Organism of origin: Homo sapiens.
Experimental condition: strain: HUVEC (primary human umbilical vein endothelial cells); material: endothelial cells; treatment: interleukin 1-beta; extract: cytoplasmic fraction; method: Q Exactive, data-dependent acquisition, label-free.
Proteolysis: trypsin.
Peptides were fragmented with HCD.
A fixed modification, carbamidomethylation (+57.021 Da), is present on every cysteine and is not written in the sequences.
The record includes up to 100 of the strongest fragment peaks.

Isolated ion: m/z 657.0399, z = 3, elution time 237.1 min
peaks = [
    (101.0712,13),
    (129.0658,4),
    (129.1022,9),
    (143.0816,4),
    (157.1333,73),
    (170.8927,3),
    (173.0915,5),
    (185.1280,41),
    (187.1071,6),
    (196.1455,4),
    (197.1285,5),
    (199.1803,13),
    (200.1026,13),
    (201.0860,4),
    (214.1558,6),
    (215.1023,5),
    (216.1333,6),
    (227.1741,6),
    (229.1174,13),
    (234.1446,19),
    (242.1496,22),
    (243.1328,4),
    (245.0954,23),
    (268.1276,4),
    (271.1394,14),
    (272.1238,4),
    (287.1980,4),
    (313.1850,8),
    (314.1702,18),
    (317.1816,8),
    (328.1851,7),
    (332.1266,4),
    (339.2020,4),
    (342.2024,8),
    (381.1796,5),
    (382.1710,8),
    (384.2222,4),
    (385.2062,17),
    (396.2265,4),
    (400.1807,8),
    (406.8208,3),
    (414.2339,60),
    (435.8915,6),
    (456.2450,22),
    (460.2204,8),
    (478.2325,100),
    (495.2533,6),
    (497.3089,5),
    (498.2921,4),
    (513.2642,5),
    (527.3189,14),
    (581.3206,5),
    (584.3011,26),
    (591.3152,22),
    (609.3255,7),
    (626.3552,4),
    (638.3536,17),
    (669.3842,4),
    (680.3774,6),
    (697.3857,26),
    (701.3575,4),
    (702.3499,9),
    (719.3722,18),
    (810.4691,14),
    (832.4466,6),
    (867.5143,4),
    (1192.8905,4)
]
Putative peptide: ALEAAQIIIDVLQLPM(ox)SK [almost certain, 99%]
Chemical formula: C88H153N21O27S | Monoisotopic mass: 1968.0966 Da | Mass error: +0.7 ppm | Intensity explained: 86% | Protein match: Pseudouridine-5'-phosphatase (PUDP, Q08623) | Observed mass: 1968.098 Da | Order taken from the database: A1-L2, I9-L12, S17-K18
Ion assignments: 101.0712 is Q immonium, 129.1022 is y1-H2O, 143.0816 is internal-AA, 157.1333 is a2, 173.0915 is internal-EA-CO, 185.1280 is b2, 187.1071 is internal-DV-CO, 199.1803 is internal-II-CO, 200.1026 is internal-AQ, 201.0860 is internal-EA, 214.1558 is internal-QI-CO, 215.1023 is internal-DV, 216.1333 is y2-H2O, 227.1741 is internal-II, 229.1174 is internal-ID, 234.1446 is y2, 242.1496 is internal-QI, 243.1328 is internal-LE, 245.0954 is internal-PM(ox), 271.1394 is internal-AAQ, 272.1238 is internal-EAA, 313.1850 is internal-AQI, 314.1702 is b3, 317.1816 is y3-CH4SO, 328.1851 is internal-IDV, 332.1266 is internal-PM(ox)S, 339.2020 is internal-QLP, 342.2024 is internal-IID, 381.1796 is y3, 384.2222 is internal-AAQI, 385.2062 is b4, 400.1807 is internal-EAAQ, 414.2339 is y4-CH4SO, 456.2450 is b5, 460.2204 is y4-H2O, 478.2325 is y4, 527.3189 is y5-CH4SO, 584.3011 is b6, 591.3152 is y5, 697.3857 is b7, 701.3575 is y6-H2O, 702.3499 is y6-NH3, 719.3722 is y6, 810.4691 is b8